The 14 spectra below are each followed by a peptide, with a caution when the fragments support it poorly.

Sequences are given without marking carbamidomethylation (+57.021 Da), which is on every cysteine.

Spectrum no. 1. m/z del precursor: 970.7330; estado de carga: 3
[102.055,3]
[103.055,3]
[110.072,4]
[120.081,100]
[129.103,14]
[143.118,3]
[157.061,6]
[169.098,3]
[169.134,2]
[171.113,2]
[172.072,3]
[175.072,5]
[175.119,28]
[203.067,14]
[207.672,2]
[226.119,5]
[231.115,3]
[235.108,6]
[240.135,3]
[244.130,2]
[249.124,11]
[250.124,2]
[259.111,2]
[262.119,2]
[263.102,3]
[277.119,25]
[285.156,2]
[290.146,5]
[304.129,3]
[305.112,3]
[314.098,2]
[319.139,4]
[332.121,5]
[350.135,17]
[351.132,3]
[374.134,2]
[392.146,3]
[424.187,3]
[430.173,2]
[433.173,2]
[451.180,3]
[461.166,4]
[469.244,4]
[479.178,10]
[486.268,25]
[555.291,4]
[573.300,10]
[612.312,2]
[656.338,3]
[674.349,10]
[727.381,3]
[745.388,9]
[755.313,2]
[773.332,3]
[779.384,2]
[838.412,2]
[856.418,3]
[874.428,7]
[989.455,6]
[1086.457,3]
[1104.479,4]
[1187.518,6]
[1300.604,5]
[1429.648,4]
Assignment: SDFEFNGLDDDKELT[Phospho]DDEATSPVDR (firm)
Precursor error: +0.3 ppm
Ions assigned:
[102.055,3] "imm(E)"
[103.055,3] "?"
[110.072,4] "?"
[120.081,100] "imm(F)"
[129.103,14] "?"
[143.118,3] "internal GL-CO"
[157.061,6] "?"
[169.098,3] "?"
[169.134,2] "?"
[171.113,2] "internal GL"
[172.072,3] "internal NG"
[175.072,5] "a(2)"
[175.119,28] "y(1)"
[203.067,14] "b(2)"
[207.672,2] "?"
[226.119,5] "?"
[231.115,3] "?"
[235.108,6] "internal DF-CO"
[240.135,3] "?"
[244.130,2] "internal DK"
[249.124,11] "internal FE-CO"
[250.124,2] "internal FE-CO iso1"
[259.111,2] "internal FE-H2O"
[262.119,2] "internal FN"
[263.102,3] "internal DF"
[277.119,25] "internal FE"
[285.156,2] "internal NGL"
[290.146,5] "y(2)"
[304.129,3] "?"
[305.112,3] "?"
[314.098,2] "?"
[319.139,4] "internal FNG"
[332.121,5] "b(3)-H2O"
[350.135,17] "b(3)"
[351.132,3] "b(3) iso1"
[374.134,2] "internal DFE-H2O"
[392.146,3] "internal DFE"
[424.187,3] "internal FEF"
[430.173,2] "?"
[433.173,2] "?"
[451.180,3] "a(4)"
[461.166,4] "b(4)-H2O"
[469.244,4] "y(4)-NH3"
[479.178,10] "b(4)"
[486.268,25] "y(4)"
[555.291,4] "y(5)-H2O"
[573.300,10] "y(5)"
[612.312,2] "?"
[656.338,3] "y(6)-H2O"
[674.349,10] "y(6)"
[727.381,3] "y(7)-H2O"
[745.388,9] "y(7)"
[755.313,2] "y(13)-H2O++"
[773.332,3] "?"
[779.384,2] "?"
[838.412,2] "?"
[856.418,3] "y(8)-H2O"
[874.428,7] "y(8)"
[989.455,6] "y(9)"
[1086.457,3] "?"
[1104.479,4] "y(10)"
[1187.518,6] "y(11)-H3PO4"
[1300.604,5] "y(12)-H3PO4"
[1429.648,4] "y(13)-H3PO4"

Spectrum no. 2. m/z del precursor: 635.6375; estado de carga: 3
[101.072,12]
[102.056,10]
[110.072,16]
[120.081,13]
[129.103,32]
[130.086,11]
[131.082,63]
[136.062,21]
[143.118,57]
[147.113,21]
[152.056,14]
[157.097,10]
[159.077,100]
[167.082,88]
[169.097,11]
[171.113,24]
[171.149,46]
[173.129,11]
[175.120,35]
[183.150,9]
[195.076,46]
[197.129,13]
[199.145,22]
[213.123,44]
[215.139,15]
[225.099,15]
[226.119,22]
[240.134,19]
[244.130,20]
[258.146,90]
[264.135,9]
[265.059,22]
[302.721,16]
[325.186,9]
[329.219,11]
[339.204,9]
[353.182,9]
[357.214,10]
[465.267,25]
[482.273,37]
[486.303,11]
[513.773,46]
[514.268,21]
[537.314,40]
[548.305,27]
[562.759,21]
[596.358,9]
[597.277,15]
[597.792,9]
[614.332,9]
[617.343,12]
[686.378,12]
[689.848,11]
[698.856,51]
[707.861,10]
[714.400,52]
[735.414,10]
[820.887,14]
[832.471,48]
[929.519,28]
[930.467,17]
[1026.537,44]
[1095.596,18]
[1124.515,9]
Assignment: SAVVGSLPS[Phospho]PPAS[Phospho]LPTHK (good); or SAVVGS[Phospho]LPSPPAS[Phospho]LPTHK (speculative)
Positional isomers that this scan does not fully resolve.
Precursor error: +3.2 ppm
Ions assigned (best match):
[101.072,12] "?"
[102.056,10] "?"
[110.072,16] "imm(H)"
[120.081,13] "?"
[129.103,32] "y(1)-H2O"
[130.086,11] "y(1)-NH3"
[131.082,63] "a(2)"
[136.062,21] "?"
[143.118,57] "?"
[147.113,21] "y(1)"
[152.056,14] "?"
[157.097,10] "?"
[159.077,100] "b(2)"
[167.082,88] "?"
[169.097,11] "?"
[171.113,24] "?"
[171.149,46] "?"
[173.129,11] "?"
[175.120,35] "?"
[183.150,9] "?"
[195.076,46] "?"
[197.129,13] "?"
[199.145,22] "?"
[213.123,44] "?"
[215.139,15] "?"
[225.099,15] "?"
[226.119,22] "internal VGS-H2O"
[240.134,19] "b(3)-H2O"
[244.130,20] "internal VGS"
[258.146,90] "b(3)"
[264.135,9] "?"
[265.059,22] "?"
[302.721,16] "?"
[325.186,9] "?"
[329.219,11] "a(4)"
[339.204,9] "b(4)-H2O"
[353.182,9] "?"
[357.214,10] "b(4)"
[465.267,25] "y(9)-H3PO4++"
[482.273,37] "y(4)"
[486.303,11] "?"
[513.773,46] "?"
[514.268,21] "?"
[537.314,40] "?"
[548.305,27] "?"
[562.759,21] "?"
[596.358,9] "?"
[597.277,15] "?"
[597.792,9] "?"
[614.332,9] "?"
[617.343,12] "?"
[686.378,12] "?"
[689.848,11] "?"
[698.856,51] "?"
[707.861,10] "?"
[714.400,52] "?"
[735.414,10] "y(7)-H3PO4"
[820.887,14] "?"
[832.471,48] "y(8)-H3PO4"
[929.519,28] "y(9)-H3PO4"
[930.467,17] "?"
[1026.537,44] "?"
[1095.596,18] "?"
[1124.515,9] "?"

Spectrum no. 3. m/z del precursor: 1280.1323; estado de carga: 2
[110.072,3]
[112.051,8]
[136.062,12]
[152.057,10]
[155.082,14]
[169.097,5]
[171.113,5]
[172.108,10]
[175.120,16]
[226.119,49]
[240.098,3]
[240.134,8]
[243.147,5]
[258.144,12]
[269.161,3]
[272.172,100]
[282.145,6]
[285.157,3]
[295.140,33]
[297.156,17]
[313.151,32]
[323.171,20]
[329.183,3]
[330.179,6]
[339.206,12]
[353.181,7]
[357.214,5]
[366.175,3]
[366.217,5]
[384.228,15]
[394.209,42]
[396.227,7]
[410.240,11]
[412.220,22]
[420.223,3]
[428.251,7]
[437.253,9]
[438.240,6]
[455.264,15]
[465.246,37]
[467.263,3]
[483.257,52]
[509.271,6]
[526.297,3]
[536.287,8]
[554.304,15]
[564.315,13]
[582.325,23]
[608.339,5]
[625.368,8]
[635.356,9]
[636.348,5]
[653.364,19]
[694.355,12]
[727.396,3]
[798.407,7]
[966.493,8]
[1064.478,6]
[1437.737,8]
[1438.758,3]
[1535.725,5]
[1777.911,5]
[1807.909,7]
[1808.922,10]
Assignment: no peptide assigned

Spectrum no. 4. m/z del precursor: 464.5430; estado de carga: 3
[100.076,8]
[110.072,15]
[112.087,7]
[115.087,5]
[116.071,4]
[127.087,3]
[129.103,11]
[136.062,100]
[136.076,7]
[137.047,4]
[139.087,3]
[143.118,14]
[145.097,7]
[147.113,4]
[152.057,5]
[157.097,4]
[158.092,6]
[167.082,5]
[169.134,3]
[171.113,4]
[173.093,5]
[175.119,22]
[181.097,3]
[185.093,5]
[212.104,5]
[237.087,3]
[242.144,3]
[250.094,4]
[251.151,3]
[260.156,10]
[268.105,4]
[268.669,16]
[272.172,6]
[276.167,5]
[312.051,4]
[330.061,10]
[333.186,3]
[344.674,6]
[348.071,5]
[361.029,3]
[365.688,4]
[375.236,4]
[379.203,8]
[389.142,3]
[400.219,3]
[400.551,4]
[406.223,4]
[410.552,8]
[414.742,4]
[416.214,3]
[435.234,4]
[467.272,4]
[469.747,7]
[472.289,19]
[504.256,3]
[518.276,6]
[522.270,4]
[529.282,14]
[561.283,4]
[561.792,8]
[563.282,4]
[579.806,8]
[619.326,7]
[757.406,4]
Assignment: ATNRYS[Phospho]M[Oxidation]PVTR (firm)
Precursor error: +0.5 ppm
Ions assigned:
[100.076,8] "?"
[110.072,15] "?"
[112.087,7] "imm(R-NH3)"
[115.087,5] "?"
[116.071,4] "?"
[127.087,3] "?"
[129.103,11] "?"
[136.062,100] "?"
[136.076,7] "imm(Y)"
[137.047,4] "?"
[139.087,3] "?"
[143.118,14] "?"
[145.097,7] "a(2)"
[147.113,4] "?"
[152.057,5] "?"
[157.097,4] "?"
[158.092,6] "y(1)-NH3"
[167.082,5] "?"
[169.134,3] "?"
[171.113,4] "?"
[173.093,5] "b(2)"
[175.119,22] "y(1)"
[181.097,3] "?"
[185.093,5] "?"
[212.104,5] "?"
[237.087,3] "?"
[242.144,3] "?"
[250.094,4] "?"
[251.151,3] "?"
[260.156,10] "?"
[268.105,4] "?"
[268.669,16] "?"
[272.172,6] "?"
[276.167,5] "y(2)"
[312.051,4] "?"
[330.061,10] "?"
[333.186,3] "?"
[344.674,6] "y(6)-H3PO4++"
[348.071,5] "?"
[361.029,3] "?"
[365.688,4] "?"
[375.236,4] "y(3)"
[379.203,8] "?"
[389.142,3] "?"
[400.219,3] "?"
[400.551,4] "?"
[406.223,4] "?"
[410.552,8] "?"
[414.742,4] "?"
[416.214,3] "?"
[435.234,4] "?"
[467.272,4] "?"
[469.747,7] "?"
[472.289,19] "y(4)"
[504.256,3] "y(8)-H3PO4++"
[518.276,6] "?"
[522.270,4] "?"
[529.282,14] "?"
[561.283,4] "y(9)-H3PO4++"
[561.792,8] "?"
[563.282,4] "?"
[579.806,8] "?"
[619.326,7] "y(5)"
[757.406,4] "?"

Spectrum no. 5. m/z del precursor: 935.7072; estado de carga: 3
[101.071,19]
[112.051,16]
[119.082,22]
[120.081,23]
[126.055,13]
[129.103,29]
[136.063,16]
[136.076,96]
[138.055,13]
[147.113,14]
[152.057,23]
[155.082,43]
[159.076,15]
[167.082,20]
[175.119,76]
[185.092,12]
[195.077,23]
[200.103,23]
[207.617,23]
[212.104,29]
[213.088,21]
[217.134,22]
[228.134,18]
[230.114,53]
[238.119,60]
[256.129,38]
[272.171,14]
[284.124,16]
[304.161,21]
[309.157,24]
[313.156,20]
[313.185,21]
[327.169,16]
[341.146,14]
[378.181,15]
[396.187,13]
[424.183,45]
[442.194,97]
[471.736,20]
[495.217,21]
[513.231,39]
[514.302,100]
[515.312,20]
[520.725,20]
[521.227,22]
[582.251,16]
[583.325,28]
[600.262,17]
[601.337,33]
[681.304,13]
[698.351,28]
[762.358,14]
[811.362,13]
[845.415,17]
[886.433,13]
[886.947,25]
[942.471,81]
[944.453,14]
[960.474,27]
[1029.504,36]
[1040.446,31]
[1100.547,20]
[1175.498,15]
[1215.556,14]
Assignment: unidentified

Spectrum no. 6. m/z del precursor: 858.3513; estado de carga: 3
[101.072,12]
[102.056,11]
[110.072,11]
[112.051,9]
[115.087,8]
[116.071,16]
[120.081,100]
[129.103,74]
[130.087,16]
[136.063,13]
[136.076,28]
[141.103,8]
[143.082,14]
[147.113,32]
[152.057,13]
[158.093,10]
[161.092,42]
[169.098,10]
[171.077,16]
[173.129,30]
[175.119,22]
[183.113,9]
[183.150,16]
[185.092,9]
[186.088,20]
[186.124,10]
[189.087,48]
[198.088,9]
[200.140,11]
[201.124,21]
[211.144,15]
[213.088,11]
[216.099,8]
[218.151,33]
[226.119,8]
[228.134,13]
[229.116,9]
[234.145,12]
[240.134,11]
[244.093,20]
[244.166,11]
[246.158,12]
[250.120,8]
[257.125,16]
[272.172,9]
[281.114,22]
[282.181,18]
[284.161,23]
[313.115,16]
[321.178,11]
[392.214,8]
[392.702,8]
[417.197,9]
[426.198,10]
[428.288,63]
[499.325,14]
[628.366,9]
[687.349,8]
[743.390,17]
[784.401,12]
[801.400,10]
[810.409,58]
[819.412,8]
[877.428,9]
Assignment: unknown

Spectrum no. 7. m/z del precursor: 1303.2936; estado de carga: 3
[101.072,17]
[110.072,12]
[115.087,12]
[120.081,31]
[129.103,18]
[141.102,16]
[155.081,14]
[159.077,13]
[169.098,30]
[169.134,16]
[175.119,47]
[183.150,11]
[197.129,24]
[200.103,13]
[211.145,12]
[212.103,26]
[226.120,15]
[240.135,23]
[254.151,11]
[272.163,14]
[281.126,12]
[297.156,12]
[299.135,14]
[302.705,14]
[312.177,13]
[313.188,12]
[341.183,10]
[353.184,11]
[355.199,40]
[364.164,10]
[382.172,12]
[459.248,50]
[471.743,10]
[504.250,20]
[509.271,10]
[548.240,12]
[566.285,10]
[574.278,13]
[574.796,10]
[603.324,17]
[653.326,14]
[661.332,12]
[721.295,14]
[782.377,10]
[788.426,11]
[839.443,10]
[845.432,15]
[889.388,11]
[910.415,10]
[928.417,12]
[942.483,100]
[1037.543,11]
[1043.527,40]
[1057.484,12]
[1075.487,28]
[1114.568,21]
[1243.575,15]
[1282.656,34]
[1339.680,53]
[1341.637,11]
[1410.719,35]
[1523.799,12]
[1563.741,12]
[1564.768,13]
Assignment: none found

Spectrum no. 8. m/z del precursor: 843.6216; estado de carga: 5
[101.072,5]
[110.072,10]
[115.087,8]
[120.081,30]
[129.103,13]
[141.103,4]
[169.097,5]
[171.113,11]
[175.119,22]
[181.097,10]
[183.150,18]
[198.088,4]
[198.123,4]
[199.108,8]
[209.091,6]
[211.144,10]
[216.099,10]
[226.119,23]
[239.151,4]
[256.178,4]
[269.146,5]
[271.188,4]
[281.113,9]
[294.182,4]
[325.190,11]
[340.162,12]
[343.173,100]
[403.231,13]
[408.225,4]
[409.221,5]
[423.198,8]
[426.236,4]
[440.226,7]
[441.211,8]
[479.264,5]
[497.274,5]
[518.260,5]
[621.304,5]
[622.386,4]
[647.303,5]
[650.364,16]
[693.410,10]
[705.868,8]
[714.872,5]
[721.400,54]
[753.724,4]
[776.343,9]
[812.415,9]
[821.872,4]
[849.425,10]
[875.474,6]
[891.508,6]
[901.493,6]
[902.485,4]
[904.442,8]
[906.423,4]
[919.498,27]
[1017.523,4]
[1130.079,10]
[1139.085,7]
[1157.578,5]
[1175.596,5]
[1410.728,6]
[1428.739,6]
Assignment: no peptide assigned

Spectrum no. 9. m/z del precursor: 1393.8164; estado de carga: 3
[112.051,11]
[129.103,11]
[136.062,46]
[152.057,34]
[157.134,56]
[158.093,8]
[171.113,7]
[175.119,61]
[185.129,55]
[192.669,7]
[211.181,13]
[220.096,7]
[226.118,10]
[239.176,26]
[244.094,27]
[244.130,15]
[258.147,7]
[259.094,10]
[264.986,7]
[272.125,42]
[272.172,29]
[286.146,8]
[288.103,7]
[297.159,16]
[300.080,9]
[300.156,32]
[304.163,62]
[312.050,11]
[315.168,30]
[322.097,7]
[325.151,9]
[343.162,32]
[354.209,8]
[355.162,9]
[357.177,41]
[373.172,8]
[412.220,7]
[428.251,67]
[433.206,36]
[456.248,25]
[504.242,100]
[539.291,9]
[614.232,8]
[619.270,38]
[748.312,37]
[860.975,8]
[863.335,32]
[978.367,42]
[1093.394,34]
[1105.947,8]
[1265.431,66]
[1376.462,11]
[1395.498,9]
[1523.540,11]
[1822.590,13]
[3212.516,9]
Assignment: unidentified

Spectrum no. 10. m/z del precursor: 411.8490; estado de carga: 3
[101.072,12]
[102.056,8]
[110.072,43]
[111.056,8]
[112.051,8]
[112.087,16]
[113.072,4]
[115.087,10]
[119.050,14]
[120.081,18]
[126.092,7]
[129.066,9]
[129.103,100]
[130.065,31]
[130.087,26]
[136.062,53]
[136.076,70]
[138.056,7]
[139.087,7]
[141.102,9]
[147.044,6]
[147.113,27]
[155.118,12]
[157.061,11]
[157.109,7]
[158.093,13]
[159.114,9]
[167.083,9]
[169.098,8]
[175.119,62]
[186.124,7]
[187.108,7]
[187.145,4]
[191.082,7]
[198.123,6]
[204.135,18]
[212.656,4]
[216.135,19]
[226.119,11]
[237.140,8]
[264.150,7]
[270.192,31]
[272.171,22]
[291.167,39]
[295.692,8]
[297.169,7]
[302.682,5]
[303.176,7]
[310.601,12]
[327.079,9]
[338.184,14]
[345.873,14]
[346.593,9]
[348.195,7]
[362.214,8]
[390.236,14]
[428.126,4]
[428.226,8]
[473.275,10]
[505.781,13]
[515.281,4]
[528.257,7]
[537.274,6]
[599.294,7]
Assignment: SKS[Phospho]WGAM[Oxidation]VSGK (fair); or S[Phospho]KSWGAM[Oxidation]VSGK (speculative)
Positional isomers that this scan does not fully resolve.
Ions assigned (best match):
[101.072,12] "?"
[102.056,8] "?"
[110.072,43] "?"
[111.056,8] "?"
[112.051,8] "?"
[112.087,16] "?"
[113.072,4] "?"
[115.087,10] "?"
[119.050,14] "?"
[120.081,18] "?"
[126.092,7] "?"
[129.066,9] "?"
[129.103,100] "y(1)-H2O"
[130.065,31] "?"
[130.087,26] "y(1)-NH3"
[136.062,53] "?"
[136.076,70] "?"
[138.056,7] "?"
[139.087,7] "?"
[141.102,9] "?"
[147.044,6] "?"
[147.113,27] "y(1)"
[155.118,12] "?"
[157.061,11] "?"
[157.109,7] "?"
[158.093,13] "?"
[159.114,9] "?"
[167.083,9] "?"
[169.098,8] "?"
[175.119,62] "?"
[186.124,7] "y(2)-H2O"
[187.108,7] "y(2)-NH3"
[187.145,4] "?"
[191.082,7] "?"
[198.123,6] "b(2)-H2O"
[204.135,18] "y(2)"
[212.656,4] "?"
[216.135,19] "b(2)"
[226.119,11] "?"
[237.140,8] "?"
[264.150,7] "?"
[270.192,31] "?"
[272.171,22] "?"
[291.167,39] "y(3)"
[295.692,8] "?"
[297.169,7] "?"
[302.682,5] "?"
[303.176,7] "?"
[310.601,12] "?"
[327.079,9] "?"
[338.184,14] "?"
[345.873,14] "?"
[346.593,9] "?"
[348.195,7] "?"
[362.214,8] "?"
[390.236,14] "y(4)"
[428.126,4] "?"
[428.226,8] "?"
[473.275,10] "y(5)-CH4SO"
[505.781,13] "?"
[515.281,4] "?"
[528.257,7] "b(5)-H3PO4"
[537.274,6] "y(5)"
[599.294,7] "b(6)-H3PO4"

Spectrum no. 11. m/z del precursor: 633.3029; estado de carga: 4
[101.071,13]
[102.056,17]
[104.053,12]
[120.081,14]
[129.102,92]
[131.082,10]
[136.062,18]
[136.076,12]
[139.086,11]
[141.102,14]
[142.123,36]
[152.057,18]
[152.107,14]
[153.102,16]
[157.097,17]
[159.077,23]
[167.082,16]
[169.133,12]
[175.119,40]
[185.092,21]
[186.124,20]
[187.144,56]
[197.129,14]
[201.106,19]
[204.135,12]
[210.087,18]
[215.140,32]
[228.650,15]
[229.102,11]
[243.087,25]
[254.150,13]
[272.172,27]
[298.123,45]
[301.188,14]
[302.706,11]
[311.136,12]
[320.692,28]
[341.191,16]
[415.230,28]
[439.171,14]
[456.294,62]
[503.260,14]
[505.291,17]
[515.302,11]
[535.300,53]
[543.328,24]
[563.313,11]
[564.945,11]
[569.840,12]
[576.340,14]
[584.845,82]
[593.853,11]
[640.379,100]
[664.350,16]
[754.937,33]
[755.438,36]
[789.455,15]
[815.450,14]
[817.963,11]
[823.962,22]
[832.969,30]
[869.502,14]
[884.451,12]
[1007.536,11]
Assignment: unidentified

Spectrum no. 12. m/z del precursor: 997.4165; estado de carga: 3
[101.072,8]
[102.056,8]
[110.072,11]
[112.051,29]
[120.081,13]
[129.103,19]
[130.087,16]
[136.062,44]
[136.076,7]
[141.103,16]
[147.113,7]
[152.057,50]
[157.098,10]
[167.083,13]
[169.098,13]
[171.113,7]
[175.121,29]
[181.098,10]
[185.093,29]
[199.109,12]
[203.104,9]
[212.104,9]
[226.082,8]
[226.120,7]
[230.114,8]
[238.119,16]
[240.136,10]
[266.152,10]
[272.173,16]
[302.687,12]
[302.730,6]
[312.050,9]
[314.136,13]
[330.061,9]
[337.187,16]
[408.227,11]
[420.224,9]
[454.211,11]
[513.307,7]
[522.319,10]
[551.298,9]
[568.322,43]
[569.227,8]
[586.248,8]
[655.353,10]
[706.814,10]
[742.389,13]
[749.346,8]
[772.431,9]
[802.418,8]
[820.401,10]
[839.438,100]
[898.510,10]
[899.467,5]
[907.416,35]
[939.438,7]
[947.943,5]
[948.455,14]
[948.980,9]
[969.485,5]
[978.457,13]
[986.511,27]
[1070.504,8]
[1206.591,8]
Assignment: unknown

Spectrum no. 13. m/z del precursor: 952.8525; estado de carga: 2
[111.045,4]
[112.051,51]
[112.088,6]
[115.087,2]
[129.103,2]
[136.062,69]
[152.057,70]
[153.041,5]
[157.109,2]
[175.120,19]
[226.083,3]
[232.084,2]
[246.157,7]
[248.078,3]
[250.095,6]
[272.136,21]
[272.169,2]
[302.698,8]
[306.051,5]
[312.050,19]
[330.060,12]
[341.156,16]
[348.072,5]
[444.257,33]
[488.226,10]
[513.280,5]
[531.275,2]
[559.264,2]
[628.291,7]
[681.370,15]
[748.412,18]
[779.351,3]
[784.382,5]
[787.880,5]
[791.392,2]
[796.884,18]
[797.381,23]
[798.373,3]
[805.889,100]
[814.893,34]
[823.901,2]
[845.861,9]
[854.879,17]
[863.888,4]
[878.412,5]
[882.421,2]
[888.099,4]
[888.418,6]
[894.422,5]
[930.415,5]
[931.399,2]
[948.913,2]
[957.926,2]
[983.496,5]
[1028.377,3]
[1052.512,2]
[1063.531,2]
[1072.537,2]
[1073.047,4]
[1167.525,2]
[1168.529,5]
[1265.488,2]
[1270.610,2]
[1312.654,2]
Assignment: RDS[Phospho]FAS[Phospho]STNPAS[Phospho]PTAR (good); or RDS[Phospho]FASS[Phospho]TNPAS[Phospho]PTAR (speculative)
Positional isomers that this scan does not fully resolve.
Precursor error: +0.0 ppm
Ions assigned (best match):
[111.045,4] "?"
[112.051,51] "?"
[112.088,6] "imm(R-NH3)"
[115.087,2] "?"
[129.103,2] "?"
[136.062,69] "?"
[152.057,70] "?"
[153.041,5] "?"
[157.109,2] "y(1)-H2O"
[175.120,19] "y(1)"
[226.083,3] "?"
[232.084,2] "?"
[246.157,7] "y(2)"
[248.078,3] "?"
[250.095,6] "?"
[272.136,21] "b(2)"
[272.169,2] "?"
[302.698,8] "?"
[306.051,5] "?"
[312.050,19] "?"
[330.060,12] "?"
[341.156,16] "b(3)-H3PO4"
[348.072,5] "?"
[444.257,33] "y(4)"
[488.226,10] "b(4)-H3PO4"
[513.280,5] "y(5)-H3PO4"
[531.275,2] "?"
[559.264,2] "b(5)-H3PO4"
[628.291,7] "?"
[681.370,15] "y(7)-H3PO4"
[748.412,18] "?"
[779.351,3] "y(7)"
[784.382,5] "?"
[787.880,5] "?"
[791.392,2] "?"
[796.884,18] "?"
[797.381,23] "?"
[798.373,3] "?"
[805.889,100] "?"
[814.893,34] "?"
[823.901,2] "?"
[845.861,9] "?"
[854.879,17] "?"
[863.888,4] "?"
[878.412,5] "?"
[882.421,2] "?"
[888.099,4] "?"
[888.418,6] "?"
[894.422,5] "?"
[930.415,5] "?"
[931.399,2] "?"
[948.913,2] "?"
[957.926,2] "?"
[983.496,5] "y(10)-H3PO4"
[1028.377,3] "?"
[1052.512,2] "?"
[1063.531,2] "?"
[1072.537,2] "?"
[1073.047,4] "?"
[1167.525,2] "?"
[1168.529,5] "?"
[1265.488,2] "?"
[1270.610,2] "?"
[1312.654,2] "?"

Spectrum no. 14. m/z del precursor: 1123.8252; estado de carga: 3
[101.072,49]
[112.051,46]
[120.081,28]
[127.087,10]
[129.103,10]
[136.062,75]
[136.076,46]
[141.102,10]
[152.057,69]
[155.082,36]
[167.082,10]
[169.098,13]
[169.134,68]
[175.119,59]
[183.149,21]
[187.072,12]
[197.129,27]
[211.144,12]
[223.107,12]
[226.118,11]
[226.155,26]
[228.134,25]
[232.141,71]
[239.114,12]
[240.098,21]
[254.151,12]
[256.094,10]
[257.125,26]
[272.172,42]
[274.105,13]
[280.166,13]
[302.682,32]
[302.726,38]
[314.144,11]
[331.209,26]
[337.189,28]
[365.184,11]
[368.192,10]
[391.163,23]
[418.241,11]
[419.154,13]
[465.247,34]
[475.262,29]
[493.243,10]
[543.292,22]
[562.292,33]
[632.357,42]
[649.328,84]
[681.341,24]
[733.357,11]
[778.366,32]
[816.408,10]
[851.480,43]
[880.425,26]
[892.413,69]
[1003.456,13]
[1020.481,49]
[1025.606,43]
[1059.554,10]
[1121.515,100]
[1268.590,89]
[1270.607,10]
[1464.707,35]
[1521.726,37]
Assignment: no peptide assigned

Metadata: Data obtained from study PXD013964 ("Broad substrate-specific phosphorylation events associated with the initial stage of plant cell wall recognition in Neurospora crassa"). Biological source: Neurospora crassa. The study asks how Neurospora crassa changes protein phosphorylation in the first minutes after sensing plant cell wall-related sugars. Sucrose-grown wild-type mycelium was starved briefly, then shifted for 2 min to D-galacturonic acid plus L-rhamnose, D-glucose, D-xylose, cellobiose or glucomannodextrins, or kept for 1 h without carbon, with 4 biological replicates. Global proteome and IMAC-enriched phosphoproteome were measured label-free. Spectrometer: Q Exactive.